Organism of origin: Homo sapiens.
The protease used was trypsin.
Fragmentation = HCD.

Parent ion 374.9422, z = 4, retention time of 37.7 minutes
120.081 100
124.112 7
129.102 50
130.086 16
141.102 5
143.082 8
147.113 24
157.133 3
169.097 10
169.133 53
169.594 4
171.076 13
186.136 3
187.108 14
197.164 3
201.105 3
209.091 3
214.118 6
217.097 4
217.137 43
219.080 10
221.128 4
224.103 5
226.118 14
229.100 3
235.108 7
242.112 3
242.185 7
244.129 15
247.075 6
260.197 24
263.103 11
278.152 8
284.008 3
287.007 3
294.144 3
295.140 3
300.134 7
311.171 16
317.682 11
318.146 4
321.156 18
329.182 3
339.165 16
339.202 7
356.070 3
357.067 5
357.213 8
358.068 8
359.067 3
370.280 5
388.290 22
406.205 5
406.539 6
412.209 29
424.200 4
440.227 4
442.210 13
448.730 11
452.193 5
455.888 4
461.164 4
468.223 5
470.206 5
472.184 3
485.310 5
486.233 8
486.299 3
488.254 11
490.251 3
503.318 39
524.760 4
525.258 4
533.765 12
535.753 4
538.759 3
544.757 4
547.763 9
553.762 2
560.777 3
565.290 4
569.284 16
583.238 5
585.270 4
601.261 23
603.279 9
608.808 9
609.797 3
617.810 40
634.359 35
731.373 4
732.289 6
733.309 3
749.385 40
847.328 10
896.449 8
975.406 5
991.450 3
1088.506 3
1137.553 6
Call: IMPASTFDMDKLK
Certainty: almost certain, 99%
Other contenders: none
Modifications: none
Formula: C66H109N15O20S2
Theoretical neutral mass: 1495.7415 Da
Mass error: -1.2 ppm
Bonds covered: 7 of 12
Protein: Carnosine N-methyltransferase (CARNMT1, Q8N4J0)
Protein positions: 147-159
Protein's organism: Homo sapiens
Precursor neutral mass: 1495.740 Da
Fragment matches: 147.113 y_1+, 260.197 y_2+, 388.290 y_3+, 503.318 y_4+, 634.359 y_5+, 317.682 y_5++, 749.385 y_6+, 896.449 y_7+, 448.730 y_7++, 129.102 y_1-H2O+, 130.086 y_1-NH3+, 242.185 y_2-H2O+, 370.280 y_3-H2O+, 186.136 y_3-NH3++, 485.310 y_4-H2O+, 731.373 y_6-H2O+, 490.251 y_8-H2O++, 533.765 y_9-H2O++, 1137.553 y_10-H2O+, 569.284 y_10-H2O++, 617.810 y_11-H2O++, 217.137 a_2+, 141.102 internal PA-CO, 169.097 internal PA, 201.105 internal MP-CO, 219.080 internal DM-CO, 229.100 internal MP, 235.108 internal FD-CO, 244.129 internal DK, 247.075 internal DM, 263.103 internal FD, 357.213 internal DKL, 488.254 internal MDKL, 120.081 Imm-F